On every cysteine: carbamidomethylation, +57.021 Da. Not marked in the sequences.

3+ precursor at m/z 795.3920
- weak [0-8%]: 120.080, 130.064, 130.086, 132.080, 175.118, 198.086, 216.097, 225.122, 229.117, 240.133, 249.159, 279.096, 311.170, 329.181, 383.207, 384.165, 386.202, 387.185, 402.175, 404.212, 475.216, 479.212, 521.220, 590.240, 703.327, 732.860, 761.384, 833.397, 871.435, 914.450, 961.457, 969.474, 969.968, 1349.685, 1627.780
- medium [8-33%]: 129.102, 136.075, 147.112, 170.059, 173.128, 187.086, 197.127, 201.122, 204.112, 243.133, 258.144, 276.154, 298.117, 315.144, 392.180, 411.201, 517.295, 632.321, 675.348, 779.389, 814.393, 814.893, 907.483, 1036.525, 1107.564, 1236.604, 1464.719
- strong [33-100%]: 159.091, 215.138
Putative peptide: ELWQSIYN[+0.9840]LEAEKFDLQEK
ID confidence: secure
Mods: deamidation on N8; Chemical formula: C109H162N24O36; Calculated monoisotopic mass: 2383.1584 Da; Mass error: -1.8 ppm; From protein: Troponin T, cardiac muscle (TNNT2, P45379); Location: 245-263; Protein's organism: Homo sapiens; Measured neutral mass: 2383.154 Da
Peak identities:
- 120.08: imm(F)
- 129.10: y1-18
- 130.09: y1-17
- 136.08: imm(Y)
- 147.11: y1
- 159.09: imm(W)
- 173.13: int. SI-28
- 198.09: int. QS-18
- 201.12: int. SI
- 215.14: a2
- 216.10: int. QS
- 225.12: b2-18
- 229.12: int. N[+0.9840]L
- 243.13: b2
- 258.14: y2-18
- 276.15: y2
- 279.10: int. YN[+0.9840]
- 311.17: int. QSI-18
- 315.14: int. WQ
- 329.18: int. QSI
- 384.17: int. WQS-18
- 386.20: y3-18
- 387.19: y3-17
- 392.18: int. IYN[+0.9840]
- 402.18: int. WQS
- 404.21: y3
- 411.20: b3-18
- 479.21: int. SIYN[+0.9840]
- 517.30: y4
- 521.22: int. YN[+0.9840]LE
- 632.32: y5
- 675.35: y11^2
- 732.86: y12^2
- 761.38: y6-18
- 779.39: y6
- 814.39: y13^2
- 814.89: y13^2 iso1
- 907.48: y7
- 914.45: y15^2
- 969.47: y16-18^2
- 969.97: y16-17^2
- 1036.53: y8
- 1107.56: y9
- 1236.60: y10
- 1349.69: y11
- 1464.72: y12
- 1627.78: y13

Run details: The sample originates from Homo sapiens. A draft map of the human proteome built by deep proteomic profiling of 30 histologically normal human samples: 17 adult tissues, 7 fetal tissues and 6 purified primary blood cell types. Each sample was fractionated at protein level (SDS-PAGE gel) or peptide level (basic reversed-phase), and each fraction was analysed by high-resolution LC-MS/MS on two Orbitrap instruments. Conditions of this sample: clinical group: histologically normal; time: fetal; material: heart; extract: basic reversed-phase peptide fractionation; method: basic reversed-phase fractionation, LTQ Orbitrap Elite; fraction: 03. Cleavage enzyme: trypsin. Fragment ions were generated by HCD.